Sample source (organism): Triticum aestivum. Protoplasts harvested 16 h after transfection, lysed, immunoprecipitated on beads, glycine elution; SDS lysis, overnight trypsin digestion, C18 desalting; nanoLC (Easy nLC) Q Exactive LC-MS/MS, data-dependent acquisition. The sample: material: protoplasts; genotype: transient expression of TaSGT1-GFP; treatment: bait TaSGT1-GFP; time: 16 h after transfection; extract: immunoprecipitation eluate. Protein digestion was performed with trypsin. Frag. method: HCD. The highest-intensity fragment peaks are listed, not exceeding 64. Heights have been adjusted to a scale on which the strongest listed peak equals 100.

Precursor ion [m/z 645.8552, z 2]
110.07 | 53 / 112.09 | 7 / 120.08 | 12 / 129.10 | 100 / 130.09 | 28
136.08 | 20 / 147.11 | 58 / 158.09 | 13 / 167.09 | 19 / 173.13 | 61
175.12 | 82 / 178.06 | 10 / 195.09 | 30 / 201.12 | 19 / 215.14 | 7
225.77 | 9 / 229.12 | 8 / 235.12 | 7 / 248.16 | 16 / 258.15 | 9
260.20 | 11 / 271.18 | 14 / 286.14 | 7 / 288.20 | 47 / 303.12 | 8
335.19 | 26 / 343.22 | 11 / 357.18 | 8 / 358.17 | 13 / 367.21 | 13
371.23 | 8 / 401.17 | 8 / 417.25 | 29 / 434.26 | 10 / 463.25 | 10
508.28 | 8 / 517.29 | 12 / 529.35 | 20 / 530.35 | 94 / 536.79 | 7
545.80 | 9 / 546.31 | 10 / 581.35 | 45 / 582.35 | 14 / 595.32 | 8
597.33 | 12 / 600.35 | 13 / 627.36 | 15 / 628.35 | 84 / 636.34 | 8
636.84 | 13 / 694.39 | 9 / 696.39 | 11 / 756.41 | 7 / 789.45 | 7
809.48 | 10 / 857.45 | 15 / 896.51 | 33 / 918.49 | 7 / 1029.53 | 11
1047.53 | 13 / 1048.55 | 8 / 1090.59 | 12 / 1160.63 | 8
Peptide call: TVGHSLVYVSTK - 99%
Mods: none | Formula: C58H95N15O18 | Monoisotopic mass: 1289.6980 Da | Matched intensity: 42% | Backbone bonds with an ion: 10 of 11 | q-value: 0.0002 | Measured neutral mass: 1289.696 Da
Explained peaks: 147.11 is y1+, 248.16 is y2+, 335.19 is y3+, 434.26 is y4+, 597.33 is y5+, 696.39 is y6+, 809.48 is y7+, 896.51 is y8+, 517.29 is y9++, 1090.59 is y10+, 545.80 is y10++, 201.12 is b2+, 258.15 is b3+, 595.32 is b6+, 694.39 is b7+, 857.45 is b8+, 129.10 is y1-H2O+, 130.09 is y1-NH3+, 508.28 is y9-H2O++, 536.79 is y10-H2O++, 173.13 is a2+, 110.07 is imm H, 136.08 is imm Y